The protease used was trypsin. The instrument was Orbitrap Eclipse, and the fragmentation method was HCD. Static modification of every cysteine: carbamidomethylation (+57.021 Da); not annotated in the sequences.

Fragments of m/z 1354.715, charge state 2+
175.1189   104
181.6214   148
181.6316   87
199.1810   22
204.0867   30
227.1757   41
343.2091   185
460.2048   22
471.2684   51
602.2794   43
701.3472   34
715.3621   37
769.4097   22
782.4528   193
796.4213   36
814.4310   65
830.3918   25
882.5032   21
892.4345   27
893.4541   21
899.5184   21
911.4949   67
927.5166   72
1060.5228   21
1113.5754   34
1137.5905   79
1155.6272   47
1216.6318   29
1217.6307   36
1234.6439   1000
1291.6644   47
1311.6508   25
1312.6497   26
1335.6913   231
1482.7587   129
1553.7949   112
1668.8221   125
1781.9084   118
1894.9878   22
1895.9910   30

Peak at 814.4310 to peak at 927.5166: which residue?
Spacing 113.0856 -> leucine or isoleucine (L/I), residue mass 113.0841.

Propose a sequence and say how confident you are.
LLVGSTDQLLDAFTPPEEPTLQPAR - 99%

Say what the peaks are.
y1: 175.1189
a2: 199.1810
b2: 227.1757
y3: 343.2091
y4: 471.2684
y7: 782.4528
b8-H2O: 796.4213
b8: 814.4310
a9: 899.5184
y8: 911.4949
b9: 927.5166
y10: 1137.5905
b11: 1155.6272
y11-H2O: 1216.6318
y11-H2O 13C: 1217.6307
y11: 1234.6439
y12: 1335.6913
y13: 1482.7587
y14: 1553.7949
y15: 1668.8221
y16: 1781.9084
y17: 1894.9878
y17 13C: 1895.9910

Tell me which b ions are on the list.
b2, b8, b9 and b11.

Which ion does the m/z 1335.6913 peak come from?
m/z 1335.6913: y12, the last 12 residues (TPPEEPTLQPAR), charge 1+.

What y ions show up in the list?
y1, y3, y4, y7, y8, y10, y11, y12, y13, y14, y15, y16 and y17.

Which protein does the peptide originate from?
Ribosome biogenesis protein BOP1 (Bop1, G3HWM5), residues 476 to 500.